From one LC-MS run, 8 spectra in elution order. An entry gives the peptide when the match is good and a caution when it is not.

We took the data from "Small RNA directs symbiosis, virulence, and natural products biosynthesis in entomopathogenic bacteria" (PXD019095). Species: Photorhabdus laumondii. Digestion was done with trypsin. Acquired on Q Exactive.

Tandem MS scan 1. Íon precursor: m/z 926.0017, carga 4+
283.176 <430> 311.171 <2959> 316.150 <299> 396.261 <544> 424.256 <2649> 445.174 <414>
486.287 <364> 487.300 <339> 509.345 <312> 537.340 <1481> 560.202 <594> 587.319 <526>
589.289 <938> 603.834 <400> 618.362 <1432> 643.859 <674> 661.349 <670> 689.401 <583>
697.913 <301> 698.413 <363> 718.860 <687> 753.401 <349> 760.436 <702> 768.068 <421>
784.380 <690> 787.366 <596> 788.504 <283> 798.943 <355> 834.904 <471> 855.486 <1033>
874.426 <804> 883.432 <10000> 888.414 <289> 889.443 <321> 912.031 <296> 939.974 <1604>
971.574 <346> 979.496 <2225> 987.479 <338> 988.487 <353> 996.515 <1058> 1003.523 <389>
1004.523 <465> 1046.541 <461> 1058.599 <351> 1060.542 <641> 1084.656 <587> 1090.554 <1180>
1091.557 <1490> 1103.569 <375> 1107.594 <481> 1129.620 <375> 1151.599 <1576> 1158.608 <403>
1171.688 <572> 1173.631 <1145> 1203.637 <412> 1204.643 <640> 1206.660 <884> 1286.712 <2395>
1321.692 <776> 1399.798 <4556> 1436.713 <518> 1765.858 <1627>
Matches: {"DISPQAPTHILIIPNVLIPTMN[Deamidated]DVKPEHEAALGR": "99%"}
Monoisotopic mass: 3699.9658 Da
Bonds covered: 17 of 33
From protein: Purine nucleoside phosphoramidase (hinT, A0A6L9JI19)
Location: 31-64
Precursor neutral mass: 3699.978 Da
Residues whose order the peaks leave open: D1-S3, P4-I10, P14-V16, P26-E27, H28-E29, A30-R34
Annotated peaks: 487.300 = y5; 753.401 = y7; 979.496 = y9; 1107.594 = y10; 1206.660 = y11; 603.834 = y11 2+; 1321.692 = y12; 661.349 = y12 2+; 1436.713 = y13; 718.860 = y13 2+; 784.380 = y14 2+; 834.904 = y15 2+; 1765.858 = y16; 883.432 = y16 2+; 589.289 = y16 3+; 939.974 = y17 2+; 996.515 = y18 2+; 1151.599 = y21 2+; 768.068 = y21 3+; 316.150 = b3; 1060.542 = b10; 1173.631 = b11; 587.319 = b11 2+; 1286.712 = b12; 643.859 = b12 2+; 1399.798 = b13; 855.486 = b16 2+; 912.031 = b17 2+; 874.426 = y16-H2O 2+; 311.171 = PNV internal; 424.256 = IPNV internal; 445.174 = PTMN[Deamidated] internal; 537.340 = PNVLI internal; 560.202 = PTMN[Deamidated]D internal

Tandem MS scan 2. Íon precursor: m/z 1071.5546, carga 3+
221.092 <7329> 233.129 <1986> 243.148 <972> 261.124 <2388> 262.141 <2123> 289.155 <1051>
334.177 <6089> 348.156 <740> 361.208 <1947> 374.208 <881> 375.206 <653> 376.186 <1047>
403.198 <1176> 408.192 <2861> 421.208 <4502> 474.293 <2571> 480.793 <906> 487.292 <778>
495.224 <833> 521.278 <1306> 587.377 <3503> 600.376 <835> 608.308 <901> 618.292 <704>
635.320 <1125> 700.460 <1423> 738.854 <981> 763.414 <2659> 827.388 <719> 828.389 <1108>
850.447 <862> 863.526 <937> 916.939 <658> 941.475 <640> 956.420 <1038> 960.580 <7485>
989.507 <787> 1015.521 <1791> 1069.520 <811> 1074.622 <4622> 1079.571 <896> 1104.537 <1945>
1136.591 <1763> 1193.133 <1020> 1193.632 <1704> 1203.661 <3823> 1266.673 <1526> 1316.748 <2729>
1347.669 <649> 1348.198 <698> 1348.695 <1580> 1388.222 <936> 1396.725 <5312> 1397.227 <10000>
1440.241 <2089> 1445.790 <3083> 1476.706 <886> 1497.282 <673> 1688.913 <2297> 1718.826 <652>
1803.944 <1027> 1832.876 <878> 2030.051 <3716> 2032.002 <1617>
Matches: {"GYLSPYFINKPEN[Deamidated]GSVELENPYILLVDK": "95%"}
Monoisotopic mass: 3211.6329 Da
Bonds covered: 22 of 27
From protein: Chaperonin GroEL (groEL, Q7MAZ7)
Location: 198-225
Precursor neutral mass: 3211.642 Da
Residues whose order the peaks leave open: G1-Y2, P11-E12, G14-V16, D27-K28
Annotated peaks: 262.141 = y2; 361.208 = y3; 474.293 = y4; 587.377 = y5; 700.460 = y6; 863.526 = y7; 960.580 = y8; 480.793 = y8 2+; 1074.622 = y9; 1203.661 = y10; 1316.748 = y11; 1445.790 = y12; 1688.913 = y15; 1803.944 = y16; 2030.051 = y18; 1015.521 = y18 2+; 1079.571 = y19 2+; 1136.591 = y20 2+; 1193.133 = y21 2+; 1266.673 = y22 2+; 1348.198 = y23 2+; 1396.725 = y24 2+; 1440.241 = y25 2+; 221.092 = b2; 334.177 = b3; 421.208 = b4; 828.389 = b7; 941.475 = b8; 1388.222 = y24-NH3 2+; 403.198 = b4-H2O; 233.129 = PY-CO internal; 243.148 = NK internal; 261.124 = PY internal; 348.156 = SPY internal; 374.208 = PYI internal; 375.206 = FIN internal; 408.192 = PYF internal; 487.292 = PYIL internal; 495.224 = SPYF internal; 521.278 = PYFI internal; 600.376 = PYILL internal; 635.320 = PYFIN internal; 763.414 = PYFINK internal; 1193.632 = y21 2+ 13C; 1348.695 = y23 2+ 13C; 1397.227 = y24 2+ 13C

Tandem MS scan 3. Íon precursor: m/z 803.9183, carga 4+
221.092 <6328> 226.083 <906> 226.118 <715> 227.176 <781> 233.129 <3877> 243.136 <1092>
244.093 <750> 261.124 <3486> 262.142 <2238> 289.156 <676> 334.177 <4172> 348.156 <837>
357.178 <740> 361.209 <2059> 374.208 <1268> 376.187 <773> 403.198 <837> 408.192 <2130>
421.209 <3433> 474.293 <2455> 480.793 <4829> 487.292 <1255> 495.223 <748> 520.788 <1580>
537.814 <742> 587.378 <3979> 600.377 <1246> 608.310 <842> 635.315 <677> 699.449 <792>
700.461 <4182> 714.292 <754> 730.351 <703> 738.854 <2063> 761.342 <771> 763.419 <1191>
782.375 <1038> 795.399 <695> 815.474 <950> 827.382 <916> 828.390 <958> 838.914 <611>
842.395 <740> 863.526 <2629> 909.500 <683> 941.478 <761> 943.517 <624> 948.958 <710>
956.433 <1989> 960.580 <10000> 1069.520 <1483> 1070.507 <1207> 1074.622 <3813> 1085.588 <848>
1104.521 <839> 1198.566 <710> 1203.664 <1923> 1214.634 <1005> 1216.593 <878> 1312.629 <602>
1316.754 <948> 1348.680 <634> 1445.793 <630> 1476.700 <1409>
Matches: {"GYLSPYFINKPEN[Deamidated]GSVELENPYILLVDK": "80%", "GYLSPYFIN[Deamidated]KPENGSVELENPYILLVDK": "10%"}
From protein: Chaperonin GroEL (groEL, Q7MAZ7)
Location: 198-225
Precursor neutral mass: 3211.644 Da
Annotated peaks (top candidate): 262.142 = y2; 361.209 = y3; 474.293 = y4; 587.378 = y5; 700.461 = y6; 863.526 = y7; 960.580 = y8; 480.793 = y8 2+; 1074.622 = y9; 537.814 = y9 2+; 1203.664 = y10; 1316.754 = y11; 1445.793 = y12; 221.092 = b2; 334.177 = b3; 421.209 = b4; 828.390 = b7; 941.478 = b8; 948.958 = b17 2+; 403.198 = b4-H2O; 782.375 = b14-H2O 2+; 226.083 = EN-H2O internal; 227.176 = IL internal; 233.129 = PY-CO internal; 243.136 = EL internal; 244.093 = EN internal; 261.124 = PY internal; 348.156 = SPY internal; 357.178 = LEN internal; 374.208 = PYI internal; 408.192 = PYF internal; 487.292 = PYIL internal; 495.223 = SPYF internal; 600.377 = PYILL internal; 635.315 = PYFIN internal; 699.449 = PYILLV internal; 763.419 = PYFINK internal

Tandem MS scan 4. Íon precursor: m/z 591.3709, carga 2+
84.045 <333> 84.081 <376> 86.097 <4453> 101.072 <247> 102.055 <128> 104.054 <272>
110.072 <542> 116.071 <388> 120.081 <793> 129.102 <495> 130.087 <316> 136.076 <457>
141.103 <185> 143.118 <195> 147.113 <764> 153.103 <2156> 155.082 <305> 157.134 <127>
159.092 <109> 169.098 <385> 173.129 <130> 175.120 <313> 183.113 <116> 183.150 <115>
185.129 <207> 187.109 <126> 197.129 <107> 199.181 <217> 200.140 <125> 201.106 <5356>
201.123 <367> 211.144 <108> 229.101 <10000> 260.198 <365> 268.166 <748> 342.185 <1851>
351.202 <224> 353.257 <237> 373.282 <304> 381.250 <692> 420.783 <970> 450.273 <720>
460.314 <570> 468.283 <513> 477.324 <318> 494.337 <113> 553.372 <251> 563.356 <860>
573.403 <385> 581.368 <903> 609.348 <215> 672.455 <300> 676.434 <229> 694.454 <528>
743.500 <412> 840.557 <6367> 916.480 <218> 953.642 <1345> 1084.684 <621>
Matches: {"PMLPAVLSLIK": "99%"}
Monoisotopic mass: 1180.7254 Da
Bonds covered: 9 of 10
From protein: Phosphoenolpyruvate-protein phosphotransferase (ptsI, A0A6L9JJ88)
Location: 476-486
Precursor neutral mass: 1180.727 Da
Termini: one end was not made by the enzyme
Residues whose order the peaks leave open: A5-V6
Annotated peaks: 147.113 = y1; 260.198 = y2; 373.282 = y3; 460.314 = y4; 573.403 = y5; 743.500 = y7; 840.557 = y8; 420.783 = y8 2+; 953.642 = y9; 477.324 = y9 2+; 1084.684 = y10; 229.101 = b2; 342.185 = b3; 609.348 = b6; 129.102 = y1-H2O; 130.087 = y1-NH3; 201.106 = a2; 141.103 = PA-CO internal; 169.098 = PA internal; 173.129 = LS-CO internal; 183.113 = LS-H2O internal; 183.150 = LP-CO internal; 201.123 = LS internal; 211.144 = LP internal; 268.166 = PAV internal; 381.250 = LPAV internal; 468.283 = PAVLS internal; 581.368 = PAVLSL internal; 84.081 = immonium K-NH3; 86.097 = immonium L/I; 104.054 = immonium M

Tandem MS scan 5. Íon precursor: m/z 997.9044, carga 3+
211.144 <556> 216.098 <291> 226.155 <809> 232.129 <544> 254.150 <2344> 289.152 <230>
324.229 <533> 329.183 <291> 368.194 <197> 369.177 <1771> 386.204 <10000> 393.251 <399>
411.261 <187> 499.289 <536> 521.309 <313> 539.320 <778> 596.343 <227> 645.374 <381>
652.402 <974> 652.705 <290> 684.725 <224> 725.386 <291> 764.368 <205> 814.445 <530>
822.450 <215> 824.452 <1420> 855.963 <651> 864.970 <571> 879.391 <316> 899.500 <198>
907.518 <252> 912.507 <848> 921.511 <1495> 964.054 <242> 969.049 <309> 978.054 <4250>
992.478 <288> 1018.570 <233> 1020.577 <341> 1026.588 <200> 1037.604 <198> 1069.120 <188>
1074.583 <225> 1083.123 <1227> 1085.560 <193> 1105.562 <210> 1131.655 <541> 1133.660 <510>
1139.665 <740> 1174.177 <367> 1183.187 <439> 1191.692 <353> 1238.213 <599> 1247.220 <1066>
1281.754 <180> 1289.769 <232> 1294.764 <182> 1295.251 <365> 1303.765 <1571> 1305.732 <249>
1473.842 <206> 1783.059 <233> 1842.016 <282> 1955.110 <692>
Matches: {"KPQEIEVPVIGGHSGVTILPLLSQIPGVN": "99%"}
Monoisotopic mass: 2990.6805 Da
Bonds covered: 19 of 28
From protein: Malate dehydrogenase (mdh, Q7MYW9)
Location: 165-193
Precursor neutral mass: 2990.691 Da
Termini: one end was not made by the enzyme
Residues whose order the peaks leave open: K1-P2, Q3-I5, G11-V16, V28-N29
Annotated peaks: 232.129 = y2; 289.152 = y3; 386.204 = y4; 499.289 = y5; 1037.604 = y10; 226.155 = b2; 596.343 = b5; 725.386 = b6; 824.452 = b7; 921.511 = b8; 1020.577 = b9; 1133.660 = b10; 814.445 = b16 2+; 864.970 = b17 2+; 1842.016 = b18; 1955.110 = b19; 978.054 = b19 2+; 1026.588 = b20 2+; 1083.123 = b21 2+; 1139.665 = b22 2+; 1183.187 = b23 2+; 1247.220 = b24 2+; 1303.765 = b25 2+; 368.194 = y4-H2O; 369.177 = y4-NH3; 855.963 = b17-H2O 2+; 912.507 = b18-H2O 2+; 969.049 = b19-H2O 2+; 1174.177 = b23-H2O 2+; 1238.213 = b24-H2O 2+; 1295.251 = b25-NH3 2+; 211.144 = LP internal; 216.098 = SQ internal; 254.150 = PGV internal; 324.229 = ILP internal; 329.183 = LSQ internal; 411.261 = PLLS internal; 539.320 = PLLSQ internal; 652.402 = PLLSQI internal

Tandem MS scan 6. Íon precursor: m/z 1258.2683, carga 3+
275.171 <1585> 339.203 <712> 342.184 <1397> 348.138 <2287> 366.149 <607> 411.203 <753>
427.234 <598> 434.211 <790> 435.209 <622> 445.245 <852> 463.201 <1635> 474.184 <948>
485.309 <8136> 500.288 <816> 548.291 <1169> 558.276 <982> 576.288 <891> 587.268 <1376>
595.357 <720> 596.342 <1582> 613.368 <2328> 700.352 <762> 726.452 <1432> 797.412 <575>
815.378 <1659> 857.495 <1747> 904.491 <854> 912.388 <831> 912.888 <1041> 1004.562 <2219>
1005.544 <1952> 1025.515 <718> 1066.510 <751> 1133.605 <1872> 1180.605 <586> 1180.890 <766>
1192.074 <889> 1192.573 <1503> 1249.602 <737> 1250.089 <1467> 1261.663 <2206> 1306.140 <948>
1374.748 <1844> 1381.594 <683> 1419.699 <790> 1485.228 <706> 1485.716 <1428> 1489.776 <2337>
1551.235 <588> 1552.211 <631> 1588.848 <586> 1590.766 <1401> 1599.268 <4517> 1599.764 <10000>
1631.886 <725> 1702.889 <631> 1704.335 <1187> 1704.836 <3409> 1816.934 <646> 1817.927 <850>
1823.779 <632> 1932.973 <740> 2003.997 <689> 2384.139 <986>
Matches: {"FSMPLPMMNIINGGEHADN[Deamidated]NVDIQEFMIQPIGAK": "60%", "FSMPLPMMNIINGGEHADNN[Deamidated]VDIQEFMIQPIGAK": "15%", "FSMPLPMMNIIN[Deamidated]GGEHADNNVDIQEFMIQPIGAK": "15%"}
From protein: Enolase (eno, Q7N835)
Location: 144-177
Precursor neutral mass: 3771.783 Da
Annotated peaks (top candidate): 275.171 = y3; 485.309 = y5; 613.368 = y6; 726.452 = y7; 857.495 = y8; 1004.562 = y9; 1133.605 = y10; 1261.663 = y11; 1374.748 = y12; 1489.776 = y13; 1588.848 = y14; 1702.889 = y15; 1817.927 = y16; 1932.973 = y17; 2003.997 = y18; 2384.139 = y22; 1192.573 = y22 2+; 1249.602 = y23 2+; 1306.140 = y24 2+; 1419.699 = y26 2+; 1485.228 = y27 2+; 1599.268 = y29 2+; 1704.335 = y31 2+; 366.149 = b3; 463.201 = b4; 576.288 = b5; 596.342 = y6-NH3; 1590.766 = y29-NH3 2+; 348.138 = b3-H2O; 558.276 = b5-H2O; 1485.716 = b14-H2O; 435.209 = a4; 548.291 = a5; 339.203 = IQP internal; 342.184 = MPL internal; 474.184 = PMMN internal; 587.268 = PMMNI internal; 700.352 = PMMNII internal; 1250.089 = y23 2+ 13C; 1599.764 = y29 2+ 13C; 1704.836 = y31 2+ 13C

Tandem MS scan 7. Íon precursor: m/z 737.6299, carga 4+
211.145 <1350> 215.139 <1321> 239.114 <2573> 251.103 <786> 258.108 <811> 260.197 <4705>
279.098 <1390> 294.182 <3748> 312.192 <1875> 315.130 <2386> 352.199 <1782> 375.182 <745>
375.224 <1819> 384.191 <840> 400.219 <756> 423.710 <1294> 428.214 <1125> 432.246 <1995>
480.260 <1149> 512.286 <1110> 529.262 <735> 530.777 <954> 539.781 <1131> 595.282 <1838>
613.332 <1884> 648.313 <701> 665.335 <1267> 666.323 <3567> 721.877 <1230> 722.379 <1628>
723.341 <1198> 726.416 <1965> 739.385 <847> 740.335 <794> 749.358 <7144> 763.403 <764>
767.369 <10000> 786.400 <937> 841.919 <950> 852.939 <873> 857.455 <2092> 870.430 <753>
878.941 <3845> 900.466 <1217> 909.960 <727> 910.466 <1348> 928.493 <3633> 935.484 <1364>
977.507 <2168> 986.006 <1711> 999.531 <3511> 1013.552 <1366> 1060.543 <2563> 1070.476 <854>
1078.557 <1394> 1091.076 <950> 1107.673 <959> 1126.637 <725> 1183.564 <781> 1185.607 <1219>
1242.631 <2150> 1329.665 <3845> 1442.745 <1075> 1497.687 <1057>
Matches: {"THLQDATPLTLGQEISGWAAMLTHN[Deamidated]LK": "98%"}
Monoisotopic mass: 2946.4909 Da
Bonds covered: 22 of 26
From protein: Fumarate hydratase class II (fumC, Q7N4H8)
Location: 187-213
Precursor neutral mass: 2946.490 Da
Residues whose order the peaks leave open: T1-H2, P8-L9, G12-Q13, L26-K27
Annotated peaks: 260.197 = y2; 375.224 = y3; 512.286 = y4; 613.332 = y5; 726.416 = y6; 857.455 = y7; 928.493 = y8; 999.531 = y9; 1185.607 = y10; 1242.631 = y11; 1329.665 = y12; 665.335 = y12 2+; 1442.745 = y13; 721.877 = y13 2+; 786.400 = y14 2+; 878.941 = y16 2+; 935.484 = y17 2+; 986.006 = y18 2+; 1091.076 = y20 2+; 239.114 = b2; 352.199 = b3; 480.260 = b4; 595.282 = b5; 666.323 = b6; 767.369 = b7; 384.191 = b7 2+; 977.507 = b9; 1078.557 = b10; 539.781 = b10 2+; 841.919 = y15-NH3 2+; 870.430 = y16-NH3 2+; 648.313 = b6-H2O; 749.358 = b7-H2O; 375.182 = b7-H2O 2+; 423.710 = b8-H2O 2+; 1060.543 = b10-H2O; 530.777 = b10-H2O 2+; 739.385 = a7; 211.145 = PL internal; 215.139 = LT internal; 258.108 = QE internal; 294.182 = TPL-H2O internal; 312.192 = TPL internal; 315.130 = QDA internal; 400.219 = TLGQ internal; 428.214 = LQDA internal; 722.379 = y13 2+ 13C

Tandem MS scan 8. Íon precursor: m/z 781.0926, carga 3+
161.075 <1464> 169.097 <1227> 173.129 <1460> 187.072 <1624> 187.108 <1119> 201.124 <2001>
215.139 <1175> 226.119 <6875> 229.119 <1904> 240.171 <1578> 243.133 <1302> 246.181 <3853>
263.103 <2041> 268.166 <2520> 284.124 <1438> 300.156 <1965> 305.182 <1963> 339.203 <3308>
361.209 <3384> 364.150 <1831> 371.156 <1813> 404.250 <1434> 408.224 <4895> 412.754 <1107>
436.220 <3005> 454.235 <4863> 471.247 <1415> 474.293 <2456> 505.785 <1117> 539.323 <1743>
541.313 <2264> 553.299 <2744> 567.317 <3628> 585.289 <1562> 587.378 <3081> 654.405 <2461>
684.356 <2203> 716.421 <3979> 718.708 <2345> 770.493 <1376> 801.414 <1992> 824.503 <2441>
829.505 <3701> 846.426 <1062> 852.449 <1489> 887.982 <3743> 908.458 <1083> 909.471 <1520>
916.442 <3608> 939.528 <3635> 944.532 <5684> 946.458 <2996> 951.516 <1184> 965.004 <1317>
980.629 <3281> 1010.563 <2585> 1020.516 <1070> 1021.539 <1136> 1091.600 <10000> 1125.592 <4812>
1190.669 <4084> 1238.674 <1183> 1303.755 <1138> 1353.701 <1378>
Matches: {"ADLPGIPAN[Deamidated]STLVFDIELLDVK": "90%"}
Monoisotopic mass: 2340.2464 Da
Bonds covered: 14 of 21
From protein: Peptidyl-prolyl cis-trans isomerase (fkpA, A0A6L9JSC1)
Location: 227-248
Precursor neutral mass: 2340.256 Da
Residues whose order the peaks leave open: A1-D2, P4-G5, P7-T11, V21-K22
Annotated peaks: 246.181 = y2; 361.209 = y3; 474.293 = y4; 587.378 = y5; 716.421 = y6; 829.505 = y7; 944.532 = y8; 1091.600 = y9; 1190.669 = y10; 1303.755 = y11; 887.982 = y16 2+; 187.072 = b2; 300.156 = b3; 454.235 = b5; 567.317 = b6; 436.220 = b5-H2O; 539.323 = a6; 268.166 = LPG internal; 284.124 = PAN[Deamidated] internal; 339.203 = GIPA internal; 371.156 = PAN[Deamidated]S internal; 471.247 = DIEL internal; 585.289 = PAN[Deamidated]STL internal